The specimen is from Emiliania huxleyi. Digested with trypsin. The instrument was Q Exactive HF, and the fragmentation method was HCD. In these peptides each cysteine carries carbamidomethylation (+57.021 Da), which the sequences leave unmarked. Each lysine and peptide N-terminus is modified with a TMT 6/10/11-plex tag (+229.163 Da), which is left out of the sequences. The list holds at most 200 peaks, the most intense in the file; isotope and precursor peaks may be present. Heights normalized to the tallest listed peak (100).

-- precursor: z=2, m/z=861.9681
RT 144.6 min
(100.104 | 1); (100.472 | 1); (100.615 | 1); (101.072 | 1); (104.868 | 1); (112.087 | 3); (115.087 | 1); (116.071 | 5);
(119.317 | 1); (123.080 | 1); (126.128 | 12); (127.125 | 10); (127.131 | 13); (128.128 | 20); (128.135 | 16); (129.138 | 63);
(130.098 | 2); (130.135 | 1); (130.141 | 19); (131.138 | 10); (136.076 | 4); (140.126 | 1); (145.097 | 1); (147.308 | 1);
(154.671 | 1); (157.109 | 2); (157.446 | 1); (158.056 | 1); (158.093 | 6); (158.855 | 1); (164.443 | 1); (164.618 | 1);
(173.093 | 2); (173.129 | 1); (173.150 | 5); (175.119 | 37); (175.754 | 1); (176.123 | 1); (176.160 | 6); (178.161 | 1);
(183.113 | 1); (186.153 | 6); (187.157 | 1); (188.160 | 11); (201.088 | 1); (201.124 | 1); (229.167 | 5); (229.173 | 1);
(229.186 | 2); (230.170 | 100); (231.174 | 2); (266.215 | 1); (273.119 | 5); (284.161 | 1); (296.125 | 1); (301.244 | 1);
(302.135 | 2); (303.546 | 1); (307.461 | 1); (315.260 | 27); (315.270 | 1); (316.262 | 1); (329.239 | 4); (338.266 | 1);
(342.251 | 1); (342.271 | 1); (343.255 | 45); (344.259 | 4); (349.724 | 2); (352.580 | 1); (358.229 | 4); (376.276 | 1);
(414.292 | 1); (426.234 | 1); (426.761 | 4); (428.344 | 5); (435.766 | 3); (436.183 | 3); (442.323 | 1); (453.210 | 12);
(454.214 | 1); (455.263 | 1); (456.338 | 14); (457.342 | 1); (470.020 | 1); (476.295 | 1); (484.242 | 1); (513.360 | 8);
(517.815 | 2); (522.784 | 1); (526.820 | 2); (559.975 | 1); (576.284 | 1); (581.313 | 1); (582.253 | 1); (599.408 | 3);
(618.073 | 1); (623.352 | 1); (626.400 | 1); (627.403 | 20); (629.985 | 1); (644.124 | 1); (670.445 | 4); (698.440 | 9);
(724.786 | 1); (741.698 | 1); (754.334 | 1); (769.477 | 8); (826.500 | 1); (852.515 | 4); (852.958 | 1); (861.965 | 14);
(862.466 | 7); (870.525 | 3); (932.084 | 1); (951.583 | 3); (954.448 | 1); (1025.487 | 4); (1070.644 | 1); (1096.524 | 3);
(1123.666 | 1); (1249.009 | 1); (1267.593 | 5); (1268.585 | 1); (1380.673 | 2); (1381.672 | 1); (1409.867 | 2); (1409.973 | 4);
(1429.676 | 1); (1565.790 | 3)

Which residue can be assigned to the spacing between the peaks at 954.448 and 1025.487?
The residue matching the gap of 71.039 is alanine (A), residue mass 71.037.

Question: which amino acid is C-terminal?
That is arginine (R).

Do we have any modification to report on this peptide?
No, nothing to report.

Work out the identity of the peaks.
- y_1+, 175.119
- y_3+, 453.210
- y_4+, 582.253
- y_6+, 754.334
- y_8+, 954.448
- y_9+, 1025.487
- y_10+, 1096.524
- y_12+, 1267.593
- y_13+, 1380.673
- b_1+, 343.255
- b_2+, 456.338
- b_3+, 513.360
- b_4+, 627.403
- b_5+, 698.440
- b_6+, 769.477
- b_7+, 870.525
- b_9+, 1070.644
- y_1-H2O+, 157.109
- y_1-NH3+, 158.093
- y_2-NH3+, 273.119
- y_3-NH3+, 436.183
- b_7-H2O+, 852.515
- b_8-H2O+, 951.583
- b_10-H2O+, 1123.666
- a_1+, 315.260
- a_2+, 428.344
- a_4+, 599.408
- a_5+, 670.445
- precursor-H2O++, 852.958
- precursor++, 861.965
- int(AT-CO), 145.097
- int(AT), 173.093
- int(TV-CO), 173.129
- int(TV-H2O), 183.113
- int(AE), 201.088
- int(TV), 201.124
- int(TAE), 302.135
- immonium R-NH3, 112.087
- immonium Y, 136.076
- cleaved tag, 230.170
- reporter, 126.128
- reporter, 127.125
- reporter, 127.131
- reporter, 128.128
- reporter, 128.135
- reporter, 129.138
- reporter, 130.135
- reporter, 130.141
- reporter, 131.138
- y_1+ isotope, 176.123
- cleaved tag isotope, 231.174
- a_1+ isotope, 316.262
- b_1+ isotope, 344.259
- y_3+ isotope, 454.214
- b_2+ isotope, 457.342
- precursor++ isotope, 862.466
- y_13+ isotope, 1381.672

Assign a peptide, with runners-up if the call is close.
LLGNAATVTAEYDR
Estimated probability: 99%

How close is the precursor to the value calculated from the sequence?
The calculated m/z is 861.9648, so the error is +3.8 ppm.

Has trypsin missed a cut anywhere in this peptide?
None present.

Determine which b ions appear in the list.
b1, b2, b3, b4, b5, b6, b7 and b9.